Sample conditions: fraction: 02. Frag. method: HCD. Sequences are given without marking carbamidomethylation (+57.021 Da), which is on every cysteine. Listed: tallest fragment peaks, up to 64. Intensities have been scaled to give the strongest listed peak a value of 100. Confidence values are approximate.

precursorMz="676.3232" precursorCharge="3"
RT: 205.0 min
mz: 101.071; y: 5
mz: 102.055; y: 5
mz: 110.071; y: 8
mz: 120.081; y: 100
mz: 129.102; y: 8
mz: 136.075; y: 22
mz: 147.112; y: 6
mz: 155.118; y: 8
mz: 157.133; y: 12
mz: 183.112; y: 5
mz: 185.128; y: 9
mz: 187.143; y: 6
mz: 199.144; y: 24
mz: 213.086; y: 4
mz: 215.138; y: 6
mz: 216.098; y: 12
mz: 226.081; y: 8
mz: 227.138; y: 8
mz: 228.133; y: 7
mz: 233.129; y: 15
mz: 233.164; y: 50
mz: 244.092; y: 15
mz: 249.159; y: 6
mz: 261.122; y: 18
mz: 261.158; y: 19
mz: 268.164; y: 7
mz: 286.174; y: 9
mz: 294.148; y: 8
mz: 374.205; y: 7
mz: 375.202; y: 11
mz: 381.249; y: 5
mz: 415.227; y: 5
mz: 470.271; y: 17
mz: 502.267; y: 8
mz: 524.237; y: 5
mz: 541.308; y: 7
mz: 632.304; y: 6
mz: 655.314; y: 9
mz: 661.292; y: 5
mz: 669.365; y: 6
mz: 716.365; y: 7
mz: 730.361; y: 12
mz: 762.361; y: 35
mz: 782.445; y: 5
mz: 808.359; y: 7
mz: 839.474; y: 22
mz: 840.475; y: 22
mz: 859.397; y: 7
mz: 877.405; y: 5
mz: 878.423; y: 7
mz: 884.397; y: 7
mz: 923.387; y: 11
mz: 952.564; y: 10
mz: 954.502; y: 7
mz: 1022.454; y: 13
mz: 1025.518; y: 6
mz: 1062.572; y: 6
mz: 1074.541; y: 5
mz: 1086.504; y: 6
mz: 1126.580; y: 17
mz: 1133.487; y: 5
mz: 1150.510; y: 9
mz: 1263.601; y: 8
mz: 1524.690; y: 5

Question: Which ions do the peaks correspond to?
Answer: imm(F) at 120.081, a2 at 233.164, y12 2+ at 762.361, imm(Y) at 136.075, b2 at 261.158, PY internal at 261.122, PY-CO internal at 233.129, NE internal at 244.092, y8 at 1022.454, NE-CO internal at 216.098, y12-CH4SO 2+ at 730.361, y7 at 923.387, b3 at 375.202, y9 at 1150.510, imm(H) at 110.071, y1-H2O at 129.102, PYLQ internal at 502.267, y10 at 1263.601, y2 at 294.148, NE-H2O internal at 226.081, LN internal at 228.133, y6 at 808.359, y7-CH4SO at 859.397, PYL internal at 374.205, y1 at 147.112, y10 2+ at 632.304, imm(Q) at 101.071, y5 at 661.292, y4 at 524.237, y9-NH3 at 1133.487, imm(E) at 102.055

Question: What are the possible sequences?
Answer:
1. FLNEPYLQVDFHTEM(ox)K: secure

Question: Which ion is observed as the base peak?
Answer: The peak at m/z 120.081 is assigned to imm(F), which represents the immonium ion of phenylalanine.

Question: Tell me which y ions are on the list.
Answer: y1, y2, y4, y5, y6, y7, y8, y9, y10 and y12.

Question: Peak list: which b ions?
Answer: b2 and b3.